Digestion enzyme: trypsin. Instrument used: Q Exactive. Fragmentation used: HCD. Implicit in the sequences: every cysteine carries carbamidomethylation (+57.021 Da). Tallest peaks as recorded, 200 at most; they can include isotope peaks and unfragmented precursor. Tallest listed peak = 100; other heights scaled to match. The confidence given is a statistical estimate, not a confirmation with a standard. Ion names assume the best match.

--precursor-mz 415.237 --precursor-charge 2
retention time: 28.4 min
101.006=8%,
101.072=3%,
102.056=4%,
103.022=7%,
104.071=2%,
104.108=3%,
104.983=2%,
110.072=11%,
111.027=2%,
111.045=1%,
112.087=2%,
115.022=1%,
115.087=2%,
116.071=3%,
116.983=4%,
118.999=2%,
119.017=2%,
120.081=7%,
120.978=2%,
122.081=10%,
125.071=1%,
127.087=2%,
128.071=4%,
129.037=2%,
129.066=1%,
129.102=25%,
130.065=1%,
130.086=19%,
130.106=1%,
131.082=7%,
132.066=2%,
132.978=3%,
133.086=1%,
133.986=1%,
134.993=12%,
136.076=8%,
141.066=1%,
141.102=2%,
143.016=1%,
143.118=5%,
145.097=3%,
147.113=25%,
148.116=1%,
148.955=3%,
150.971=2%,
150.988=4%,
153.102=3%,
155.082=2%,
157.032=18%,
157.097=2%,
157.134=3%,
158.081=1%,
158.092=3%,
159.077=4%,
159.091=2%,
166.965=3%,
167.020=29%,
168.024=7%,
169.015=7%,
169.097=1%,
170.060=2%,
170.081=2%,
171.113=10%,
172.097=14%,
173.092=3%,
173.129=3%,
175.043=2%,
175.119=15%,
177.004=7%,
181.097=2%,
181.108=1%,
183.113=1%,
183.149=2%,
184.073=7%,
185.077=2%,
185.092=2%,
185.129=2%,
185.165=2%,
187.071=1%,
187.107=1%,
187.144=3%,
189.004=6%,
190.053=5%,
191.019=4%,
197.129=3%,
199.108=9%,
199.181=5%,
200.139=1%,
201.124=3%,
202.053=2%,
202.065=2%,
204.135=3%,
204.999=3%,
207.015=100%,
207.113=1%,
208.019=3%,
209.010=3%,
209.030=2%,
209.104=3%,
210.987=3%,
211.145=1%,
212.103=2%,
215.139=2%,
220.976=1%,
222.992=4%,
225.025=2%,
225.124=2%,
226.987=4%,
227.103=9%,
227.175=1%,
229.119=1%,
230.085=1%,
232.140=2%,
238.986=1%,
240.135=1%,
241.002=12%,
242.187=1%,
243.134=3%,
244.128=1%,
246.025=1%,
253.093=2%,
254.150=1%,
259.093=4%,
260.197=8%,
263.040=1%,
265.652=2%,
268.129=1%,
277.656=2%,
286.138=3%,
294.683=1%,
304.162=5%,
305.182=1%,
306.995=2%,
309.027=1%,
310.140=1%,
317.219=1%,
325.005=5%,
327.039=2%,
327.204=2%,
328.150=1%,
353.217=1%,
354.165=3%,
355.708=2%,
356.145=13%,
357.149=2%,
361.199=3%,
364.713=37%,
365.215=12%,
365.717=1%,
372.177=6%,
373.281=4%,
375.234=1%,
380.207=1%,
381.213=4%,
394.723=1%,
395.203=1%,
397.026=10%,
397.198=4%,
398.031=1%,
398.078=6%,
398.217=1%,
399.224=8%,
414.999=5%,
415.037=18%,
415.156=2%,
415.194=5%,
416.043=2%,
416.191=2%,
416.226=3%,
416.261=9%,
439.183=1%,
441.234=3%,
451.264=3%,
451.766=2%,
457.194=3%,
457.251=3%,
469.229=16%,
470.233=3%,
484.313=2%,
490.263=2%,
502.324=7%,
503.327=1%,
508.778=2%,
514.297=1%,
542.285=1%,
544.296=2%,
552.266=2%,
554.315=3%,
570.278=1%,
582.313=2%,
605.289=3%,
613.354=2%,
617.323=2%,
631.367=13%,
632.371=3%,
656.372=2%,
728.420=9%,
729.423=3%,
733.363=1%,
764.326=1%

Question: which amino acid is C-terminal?
That is lysine (K).

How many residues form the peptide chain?
It contains 7 residues.

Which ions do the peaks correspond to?
147.113 y1 +K, 260.197 y2 +I, 373.281 y3 +L, 502.324 y4 +E, 631.367 y5 +E, 728.420 y6 +P, 364.713 y6^2, 199.108 b2 +TP, 328.150 b3 +E, 457.194 b4 +E, 570.278 b5 +L, 129.102 y1-H2O, 130.086 y1-NH3, 242.187 y2-H2O, 484.313 y4-H2O, 613.354 y5-H2O, 355.708 y6-H2O^2, 181.097 b2-H2O, 310.140 b3-H2O, 439.183 b4-H2O, 552.266 b5-H2O, 171.113 a2, 542.285 a5, 354.165 internal EEL-H2O, 356.145 internal PEE, 372.177 internal EEL, 469.229 internal PEEL, 582.313 internal PEELI, 102.056 imm(E), 130.106 y1-H2O 13C, 148.116 y1 13C, 357.149 internal PEE 13C, 365.215 y6^2 13C, 365.717 y6^2 13C2, 470.233 internal PEEL 13C, 503.327 y4 13C, 632.371 y5 13C, 729.423 y6 13C

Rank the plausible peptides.
TPEELIK
How sure: 0.99

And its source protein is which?
Proteasome subunit alpha type-1 (BOX15_Mlig001384g1, A0A267FV37), residues 185 to 191; the same sequence is also encoded elsewhere (other genes: 2).

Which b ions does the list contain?
b2, b3, b4 and b5.

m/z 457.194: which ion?
The ion at m/z 457.194 is b4, corresponding to the first 4 residues (TPEE), charge 1+.

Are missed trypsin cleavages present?
None.